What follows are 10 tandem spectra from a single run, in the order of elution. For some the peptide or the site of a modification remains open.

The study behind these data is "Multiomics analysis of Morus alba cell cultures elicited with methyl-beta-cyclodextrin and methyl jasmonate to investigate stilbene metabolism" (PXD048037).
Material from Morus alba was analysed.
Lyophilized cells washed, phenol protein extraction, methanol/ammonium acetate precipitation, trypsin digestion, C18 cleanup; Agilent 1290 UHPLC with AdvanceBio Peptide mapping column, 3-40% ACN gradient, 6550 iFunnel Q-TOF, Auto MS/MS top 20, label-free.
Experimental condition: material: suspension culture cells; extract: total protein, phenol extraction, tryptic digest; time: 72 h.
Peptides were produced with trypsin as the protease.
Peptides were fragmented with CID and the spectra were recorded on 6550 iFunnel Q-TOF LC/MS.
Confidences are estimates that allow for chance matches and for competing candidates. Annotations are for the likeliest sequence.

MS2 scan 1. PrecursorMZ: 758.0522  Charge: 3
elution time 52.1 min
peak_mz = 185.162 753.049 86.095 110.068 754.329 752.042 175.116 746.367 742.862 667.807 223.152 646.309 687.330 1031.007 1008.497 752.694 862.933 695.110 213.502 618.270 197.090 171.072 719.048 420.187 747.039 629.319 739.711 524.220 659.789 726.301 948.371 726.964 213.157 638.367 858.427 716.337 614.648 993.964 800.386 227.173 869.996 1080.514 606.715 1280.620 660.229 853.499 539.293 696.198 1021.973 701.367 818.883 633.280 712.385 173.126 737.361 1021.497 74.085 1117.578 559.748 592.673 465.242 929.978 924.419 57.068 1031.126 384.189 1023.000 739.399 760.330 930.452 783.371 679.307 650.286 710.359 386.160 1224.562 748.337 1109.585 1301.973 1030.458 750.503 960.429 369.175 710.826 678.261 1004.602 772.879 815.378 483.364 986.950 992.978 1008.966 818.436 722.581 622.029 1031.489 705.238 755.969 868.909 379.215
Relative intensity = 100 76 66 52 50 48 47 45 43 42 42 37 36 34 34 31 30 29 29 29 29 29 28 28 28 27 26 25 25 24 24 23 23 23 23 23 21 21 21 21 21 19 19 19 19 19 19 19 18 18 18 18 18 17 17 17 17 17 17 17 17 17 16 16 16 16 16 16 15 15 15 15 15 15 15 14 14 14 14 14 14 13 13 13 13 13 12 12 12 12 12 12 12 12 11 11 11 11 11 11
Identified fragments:
* 175.116 = y1
* 539.293 = y5
* 638.367 = y6
* 739.399 = y7
* 659.789 = y12++
* 716.337 = y13++
* 772.879 = y14++
* 929.978 = y17++
* 687.330 = y19+++
* 213.157 = b2
* 629.319 = b6
* 992.978 = b19++
* 1021.497 = y19-H2O++
* 1021.973 = y19-NH3++
* 185.162 = a2
* 752.042 = precursor-H2O+++
* 86.095 = imm(L/I)
* 110.068 = imm(H)
Match: LVSNSQVILPNSENTVGGHLR, carrying a potassium ion in place of a proton (+37.956 Da) at an undetermined site
Posterior probability: 40%
Runners-up: nothing close

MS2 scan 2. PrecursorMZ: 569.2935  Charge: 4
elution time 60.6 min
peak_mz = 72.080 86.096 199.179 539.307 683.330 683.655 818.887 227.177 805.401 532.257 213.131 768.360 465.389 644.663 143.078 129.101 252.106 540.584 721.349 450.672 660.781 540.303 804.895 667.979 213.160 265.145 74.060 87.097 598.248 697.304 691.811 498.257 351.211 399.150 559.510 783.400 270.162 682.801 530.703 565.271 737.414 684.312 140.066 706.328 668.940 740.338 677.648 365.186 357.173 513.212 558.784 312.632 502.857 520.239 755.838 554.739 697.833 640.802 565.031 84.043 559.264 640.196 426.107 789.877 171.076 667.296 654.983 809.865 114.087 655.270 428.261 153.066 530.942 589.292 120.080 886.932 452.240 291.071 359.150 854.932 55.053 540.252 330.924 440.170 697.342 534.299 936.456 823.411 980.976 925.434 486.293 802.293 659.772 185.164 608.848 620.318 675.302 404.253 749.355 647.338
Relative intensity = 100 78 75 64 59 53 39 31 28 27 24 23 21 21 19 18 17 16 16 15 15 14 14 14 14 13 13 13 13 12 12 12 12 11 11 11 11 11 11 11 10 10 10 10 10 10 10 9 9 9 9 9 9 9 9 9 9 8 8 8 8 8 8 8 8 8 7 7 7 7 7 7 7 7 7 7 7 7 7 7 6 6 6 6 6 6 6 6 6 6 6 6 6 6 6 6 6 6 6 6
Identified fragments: nothing assigned
Match: no confident match

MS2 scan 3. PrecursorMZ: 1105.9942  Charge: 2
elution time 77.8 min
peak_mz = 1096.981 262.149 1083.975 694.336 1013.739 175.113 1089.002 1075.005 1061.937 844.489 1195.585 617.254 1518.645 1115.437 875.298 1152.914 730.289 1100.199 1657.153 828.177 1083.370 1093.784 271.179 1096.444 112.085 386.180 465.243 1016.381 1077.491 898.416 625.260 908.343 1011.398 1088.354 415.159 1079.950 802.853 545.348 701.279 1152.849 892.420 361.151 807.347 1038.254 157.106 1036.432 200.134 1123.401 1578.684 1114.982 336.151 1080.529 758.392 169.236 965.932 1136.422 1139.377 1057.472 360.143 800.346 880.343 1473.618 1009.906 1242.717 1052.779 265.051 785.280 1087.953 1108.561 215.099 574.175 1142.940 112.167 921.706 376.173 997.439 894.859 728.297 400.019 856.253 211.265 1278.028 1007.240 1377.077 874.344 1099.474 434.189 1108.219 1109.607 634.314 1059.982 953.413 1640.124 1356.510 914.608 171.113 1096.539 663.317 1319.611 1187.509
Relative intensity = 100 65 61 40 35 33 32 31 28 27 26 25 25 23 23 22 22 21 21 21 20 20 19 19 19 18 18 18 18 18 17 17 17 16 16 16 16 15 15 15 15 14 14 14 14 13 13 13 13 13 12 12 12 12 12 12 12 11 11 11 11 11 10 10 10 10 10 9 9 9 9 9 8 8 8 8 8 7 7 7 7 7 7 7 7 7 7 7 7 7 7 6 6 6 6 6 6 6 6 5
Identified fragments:
* 262.149 = y2
* 434.189 = y4
* 694.336 = y6
* 997.439 = y9
* 1096.539 = y10
* 1195.585 = y11
* 1077.491 = y19++
* 171.113 = b2
* 1016.381 = b9
* 1115.437 = b10
* 157.106 = y1-H2O
* 360.143 = y3-NH3
* 892.420 = y8-H2O
* 1096.981 = precursor-H2O++
* 112.085 = imm(R-NH3)
Match: GILGYTEEDVVSTDFIGDSR and a calcium ion in place of two protons (+37.947 Da), position not fixed by the fragments
Posterior probability: 40%
Runners-up: nothing close

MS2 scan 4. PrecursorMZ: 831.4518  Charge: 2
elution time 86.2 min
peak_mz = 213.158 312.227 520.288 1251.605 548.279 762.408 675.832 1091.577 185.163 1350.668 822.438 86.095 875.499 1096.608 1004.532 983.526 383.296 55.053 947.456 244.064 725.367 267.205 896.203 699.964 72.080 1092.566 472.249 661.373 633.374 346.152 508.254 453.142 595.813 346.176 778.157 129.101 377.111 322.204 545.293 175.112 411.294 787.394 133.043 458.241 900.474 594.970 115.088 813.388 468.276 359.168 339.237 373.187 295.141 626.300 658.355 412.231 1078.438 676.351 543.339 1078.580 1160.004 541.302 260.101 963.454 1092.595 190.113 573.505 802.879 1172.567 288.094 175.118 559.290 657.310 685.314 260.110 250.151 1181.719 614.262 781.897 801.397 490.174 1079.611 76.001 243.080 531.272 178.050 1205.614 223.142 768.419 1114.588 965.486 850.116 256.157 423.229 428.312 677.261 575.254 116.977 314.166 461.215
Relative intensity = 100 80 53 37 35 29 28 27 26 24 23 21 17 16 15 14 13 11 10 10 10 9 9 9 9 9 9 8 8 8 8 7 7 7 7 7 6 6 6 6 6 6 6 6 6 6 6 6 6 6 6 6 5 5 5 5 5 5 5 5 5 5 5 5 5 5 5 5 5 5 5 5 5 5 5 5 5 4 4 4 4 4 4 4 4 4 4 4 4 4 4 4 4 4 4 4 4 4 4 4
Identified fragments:
* 175.118 = y1
* 423.229 = y3
* 520.288 = y4
* 633.374 = y5
* 762.408 = y6
* 875.499 = y7
* 1004.532 = y8
* 1091.577 = y9
* 1251.605 = y10
* 626.300 = y10++
* 1350.668 = y11
* 675.832 = y11++
* 725.367 = y12++
* 781.897 = y13++
* 213.158 = b2
* 312.227 = b3
* 411.294 = b4
* 658.355 = b6
* 787.394 = b7
* 900.474 = b8
* 185.163 = a2
* 383.296 = a4
* 822.438 = precursor-H2O++
* 346.176 = internal PTF
* 377.111 = internal C[Carbamidomethyl]SE
* 72.080 = imm(V)
* 86.095 = imm(L/I)
* 133.043 = imm(C(cam))
Match: VLVVC[Carbamidomethyl]SELT[Formyl]IPTFR
Posterior probability: 65%
Runners-up: VLVVC[Carbamidomethyl]SELTIPT[Formyl]FR (prob. 25%)
Same sequence; the site is what is uncertain.

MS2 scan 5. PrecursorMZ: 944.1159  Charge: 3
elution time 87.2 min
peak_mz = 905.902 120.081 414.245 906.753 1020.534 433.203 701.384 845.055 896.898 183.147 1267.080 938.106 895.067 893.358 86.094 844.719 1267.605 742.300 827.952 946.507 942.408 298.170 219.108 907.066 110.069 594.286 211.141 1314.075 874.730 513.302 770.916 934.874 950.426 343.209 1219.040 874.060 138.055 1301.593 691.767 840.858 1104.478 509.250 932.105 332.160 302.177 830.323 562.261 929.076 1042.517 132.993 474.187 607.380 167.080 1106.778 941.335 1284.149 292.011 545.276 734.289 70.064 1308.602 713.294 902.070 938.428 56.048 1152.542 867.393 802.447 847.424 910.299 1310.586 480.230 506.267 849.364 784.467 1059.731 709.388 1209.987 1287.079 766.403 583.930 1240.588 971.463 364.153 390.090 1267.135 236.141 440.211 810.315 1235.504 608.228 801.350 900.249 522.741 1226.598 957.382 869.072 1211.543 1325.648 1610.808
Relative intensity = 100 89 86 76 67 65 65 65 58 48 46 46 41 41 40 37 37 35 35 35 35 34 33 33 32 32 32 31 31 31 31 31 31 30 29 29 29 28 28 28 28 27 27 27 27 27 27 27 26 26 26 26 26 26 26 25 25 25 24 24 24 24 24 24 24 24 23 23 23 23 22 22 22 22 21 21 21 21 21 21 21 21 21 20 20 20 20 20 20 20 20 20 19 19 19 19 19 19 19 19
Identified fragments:
* 709.388 = y7
* 1020.534 = y10
* 1267.080 = y25++
* 845.055 = y25+++
* 1310.586 = y26++
* 874.060 = y26+++
* 211.141 = b2
* 1301.593 = y26-H2O++
* 183.147 = a2
* 938.106 = precursor-H2O+++
* 938.428 = precursor-NH3+++
* 70.064 = imm(P)
* 86.094 = imm(L/I)
* 120.081 = imm(F)
Match: LPSPMGESAVDC[Carbamidomethyl]GSLSSLPDVSFTIGGK and a sodium ion in place of a proton (+21.982 Da), position not fixed by the fragments
Posterior probability: 40%
Runners-up: nothing close

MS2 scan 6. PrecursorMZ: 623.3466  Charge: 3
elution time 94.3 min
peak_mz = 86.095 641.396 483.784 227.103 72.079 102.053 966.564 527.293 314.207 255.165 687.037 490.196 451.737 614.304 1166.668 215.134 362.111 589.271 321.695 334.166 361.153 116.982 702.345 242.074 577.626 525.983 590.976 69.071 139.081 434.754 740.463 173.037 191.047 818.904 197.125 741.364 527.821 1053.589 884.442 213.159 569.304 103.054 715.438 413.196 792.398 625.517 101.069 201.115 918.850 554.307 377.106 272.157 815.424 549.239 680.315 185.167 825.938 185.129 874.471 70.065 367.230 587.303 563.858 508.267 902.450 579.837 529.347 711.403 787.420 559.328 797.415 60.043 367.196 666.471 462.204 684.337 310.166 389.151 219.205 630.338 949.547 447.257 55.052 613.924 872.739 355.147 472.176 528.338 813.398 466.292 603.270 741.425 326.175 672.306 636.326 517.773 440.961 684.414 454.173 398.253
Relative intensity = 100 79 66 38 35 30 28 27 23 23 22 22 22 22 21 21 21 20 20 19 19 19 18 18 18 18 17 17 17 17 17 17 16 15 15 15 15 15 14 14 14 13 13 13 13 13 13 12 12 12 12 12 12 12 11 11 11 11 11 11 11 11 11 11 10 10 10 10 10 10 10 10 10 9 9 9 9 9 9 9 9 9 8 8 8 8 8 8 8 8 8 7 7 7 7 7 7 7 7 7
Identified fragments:
* 641.396 = y6
* 740.463 = y7
* 966.564 = y9
* 483.784 = y9++
* 1053.589 = y10
* 527.293 = y10++
* 1166.668 = y11
* 389.151 = b4
* 490.196 = b5
* 603.270 = b6
* 702.345 = b7
* 815.424 = b8
* 902.450 = b9
* 949.547 = y9-NH3
* 684.337 = b7-H2O
* 797.415 = b8-H2O
* 884.442 = b9-H2O
* 191.047 = a2
* 361.153 = a4
* 874.471 = a9
* 272.157 = internal GLT
* 314.207 = internal TIV
* 60.043 = imm(S)
* 70.065 = imm(P)
* 72.079 = imm(V)
* 86.095 = imm(L/I)
Match: DCGLTIVLSPEVPNLIGK
Posterior probability: 90%
Runners-up: nothing close

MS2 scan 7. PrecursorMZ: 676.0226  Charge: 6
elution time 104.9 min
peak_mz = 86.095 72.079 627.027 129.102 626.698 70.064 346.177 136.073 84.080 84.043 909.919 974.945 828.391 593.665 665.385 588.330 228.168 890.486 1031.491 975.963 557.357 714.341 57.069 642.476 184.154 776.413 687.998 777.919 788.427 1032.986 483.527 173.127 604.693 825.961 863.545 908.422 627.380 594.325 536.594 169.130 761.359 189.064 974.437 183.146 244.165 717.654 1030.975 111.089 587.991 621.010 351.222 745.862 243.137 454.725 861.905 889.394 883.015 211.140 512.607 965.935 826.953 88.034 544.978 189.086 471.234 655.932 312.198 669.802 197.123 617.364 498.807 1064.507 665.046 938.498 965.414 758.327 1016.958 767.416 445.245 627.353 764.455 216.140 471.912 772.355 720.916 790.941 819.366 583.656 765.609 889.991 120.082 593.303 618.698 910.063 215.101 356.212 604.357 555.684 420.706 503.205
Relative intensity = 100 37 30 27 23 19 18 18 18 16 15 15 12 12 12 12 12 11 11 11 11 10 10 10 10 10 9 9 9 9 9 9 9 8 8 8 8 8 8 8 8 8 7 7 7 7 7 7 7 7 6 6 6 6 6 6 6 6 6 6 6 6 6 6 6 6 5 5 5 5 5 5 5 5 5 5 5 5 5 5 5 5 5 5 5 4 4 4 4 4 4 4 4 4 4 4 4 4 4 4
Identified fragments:
* 244.165 = y2
* 714.341 = y11++
* 828.391 = y13++
* 909.919 = y14++
* 974.437 = y15++
* 1030.975 = y16++
* 228.168 = b2
* 825.961 = b15++
* 889.991 = b16++
* 593.665 = b16+++
* 626.698 = b17+++
* 129.102 = y1-H2O
* 819.366 = y13-H2O++
* 965.414 = y15-H2O++
* 965.935 = y15-NH3++
* 211.140 = b2-NH3
* 617.364 = b11-NH3++
* 70.064 = imm(P)
* 72.079 = imm(V)
* 84.043 = imm(E-H2O)
* 84.080 = imm(K-NH3)
* 86.095 = imm(L/I)
* 136.073 = imm(Y)
* 627.027 = b17+++ isotope
* 974.945 = y15++ isotope
Match: KVPVLVHHDKPLAESQVILEYIDETWENYPILPK with a potassium ion in place of a proton (+37.956 Da); the site is not settled
Posterior probability: 40%
Runners-up: nothing close

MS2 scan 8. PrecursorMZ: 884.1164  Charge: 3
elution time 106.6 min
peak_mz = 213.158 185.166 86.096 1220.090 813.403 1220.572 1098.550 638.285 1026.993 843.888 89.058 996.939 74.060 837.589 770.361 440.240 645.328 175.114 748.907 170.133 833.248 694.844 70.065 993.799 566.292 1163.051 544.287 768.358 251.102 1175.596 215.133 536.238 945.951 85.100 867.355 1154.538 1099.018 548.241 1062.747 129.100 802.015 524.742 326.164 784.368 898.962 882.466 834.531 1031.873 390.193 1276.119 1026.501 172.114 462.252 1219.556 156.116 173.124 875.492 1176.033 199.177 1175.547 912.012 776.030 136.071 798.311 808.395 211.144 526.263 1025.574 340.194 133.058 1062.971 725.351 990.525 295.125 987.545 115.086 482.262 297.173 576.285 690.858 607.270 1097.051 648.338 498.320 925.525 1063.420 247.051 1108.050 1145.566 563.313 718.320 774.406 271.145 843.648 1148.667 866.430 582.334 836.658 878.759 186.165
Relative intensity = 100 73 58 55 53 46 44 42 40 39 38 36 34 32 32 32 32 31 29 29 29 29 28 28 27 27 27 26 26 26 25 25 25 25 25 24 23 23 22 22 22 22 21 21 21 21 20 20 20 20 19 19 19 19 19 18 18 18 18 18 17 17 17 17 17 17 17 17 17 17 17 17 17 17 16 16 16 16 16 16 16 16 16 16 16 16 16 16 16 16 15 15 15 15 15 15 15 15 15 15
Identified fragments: nothing assigned
Match: unassigned

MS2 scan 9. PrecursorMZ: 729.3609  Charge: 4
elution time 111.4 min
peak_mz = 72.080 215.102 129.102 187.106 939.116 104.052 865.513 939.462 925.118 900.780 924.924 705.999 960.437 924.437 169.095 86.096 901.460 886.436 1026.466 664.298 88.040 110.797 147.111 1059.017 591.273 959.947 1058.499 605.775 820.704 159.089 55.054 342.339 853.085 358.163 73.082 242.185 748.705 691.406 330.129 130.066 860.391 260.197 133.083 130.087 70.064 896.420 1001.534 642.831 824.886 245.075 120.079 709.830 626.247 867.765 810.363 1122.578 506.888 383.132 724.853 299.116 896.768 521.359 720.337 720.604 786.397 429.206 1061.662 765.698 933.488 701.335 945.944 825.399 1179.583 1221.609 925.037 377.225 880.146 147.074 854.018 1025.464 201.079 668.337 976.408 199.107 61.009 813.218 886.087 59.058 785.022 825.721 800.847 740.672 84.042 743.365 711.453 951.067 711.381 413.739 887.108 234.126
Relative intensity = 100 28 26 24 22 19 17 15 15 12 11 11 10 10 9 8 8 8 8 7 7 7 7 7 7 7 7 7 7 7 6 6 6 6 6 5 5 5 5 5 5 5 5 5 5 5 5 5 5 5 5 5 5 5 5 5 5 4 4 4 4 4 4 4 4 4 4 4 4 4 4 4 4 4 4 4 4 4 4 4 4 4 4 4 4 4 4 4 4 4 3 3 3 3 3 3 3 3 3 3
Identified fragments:
* 147.111 = y1
* 260.197 = y2
* 865.513 = y7
* 824.886 = y13++
* 924.924 = y15++
* 960.437 = y16++
* 1058.499 = y18++
* 1122.578 = y19++
* 748.705 = y19+++
* 786.397 = y20+++
* 867.765 = y22+++
* 900.780 = y23+++
* 939.116 = y24+++
* 215.102 = b2
* 429.206 = b4
* 924.437 = b16++
* 959.947 = b17++
* 1025.464 = b18++
* 129.102 = y1-H2O
* 130.087 = y1-NH3
* 242.185 = y2-H2O
* 187.106 = a2
* 724.853 = precursor-H2O++++
* 199.107 = internal PT
* 245.075 = internal DE
* 330.129 = internal DVD
* 70.064 = imm(P)
* 72.080 = imm(V)
* 86.096 = imm(L/I)
* 88.040 = imm(D)
* 104.052 = imm(M)
* 120.079 = imm(F)
* 159.089 = imm(W)
Match: VDVDELKPVAAEWEVEAMPTFLFLK and a calcium ion in place of two protons (+37.947 Da), position not fixed by the fragments
Posterior probability: 90%
Runners-up: nothing close

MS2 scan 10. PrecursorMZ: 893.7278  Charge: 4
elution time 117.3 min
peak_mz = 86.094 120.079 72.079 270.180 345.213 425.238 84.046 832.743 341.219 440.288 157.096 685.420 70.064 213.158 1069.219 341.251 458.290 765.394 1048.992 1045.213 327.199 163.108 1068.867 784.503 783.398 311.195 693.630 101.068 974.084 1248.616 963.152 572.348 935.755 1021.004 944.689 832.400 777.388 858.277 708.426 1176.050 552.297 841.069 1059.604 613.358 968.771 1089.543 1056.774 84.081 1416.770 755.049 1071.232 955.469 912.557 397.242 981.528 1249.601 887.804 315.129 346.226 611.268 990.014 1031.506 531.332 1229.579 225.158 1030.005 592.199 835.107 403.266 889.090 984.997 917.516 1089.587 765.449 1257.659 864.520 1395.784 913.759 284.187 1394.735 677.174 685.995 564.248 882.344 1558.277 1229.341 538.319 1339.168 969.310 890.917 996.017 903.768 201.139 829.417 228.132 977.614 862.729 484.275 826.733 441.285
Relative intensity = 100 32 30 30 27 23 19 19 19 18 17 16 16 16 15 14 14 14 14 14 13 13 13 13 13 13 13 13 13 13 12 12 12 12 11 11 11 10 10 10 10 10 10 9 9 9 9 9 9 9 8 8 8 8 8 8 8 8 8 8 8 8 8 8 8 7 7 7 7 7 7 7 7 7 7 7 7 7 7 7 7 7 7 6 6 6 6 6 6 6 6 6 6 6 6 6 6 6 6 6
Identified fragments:
* 345.213 = y3
* 458.290 = y4
* 572.348 = y5
* 685.420 = y6
* 784.503 = y7
* 912.557 = y8
* 1059.604 = y9
* 1248.616 = y23++
* 157.096 = b2
* 270.180 = b3
* 440.288 = b5
* 765.449 = b8
* 864.520 = b9
* 977.614 = b10
* 327.199 = y3-H2O
* 1558.277 = y29-NH3++
* 341.219 = internal QVL
* 425.238 = internal PIDV
* 70.064 = imm(P)
* 72.079 = imm(V)
* 84.046 = imm(Q-NH3)
* 84.081 = imm(K-NH3)
* 86.094 = imm(L/I)
* 120.079 = imm(F)
Match: VGLVAPIDVIVPPGNTGLDPSQTSFFQVLNIPTK and a calcium ion in place of two protons (+37.947 Da), position not fixed by the fragments
Posterior probability: 40%
Runners-up: nothing close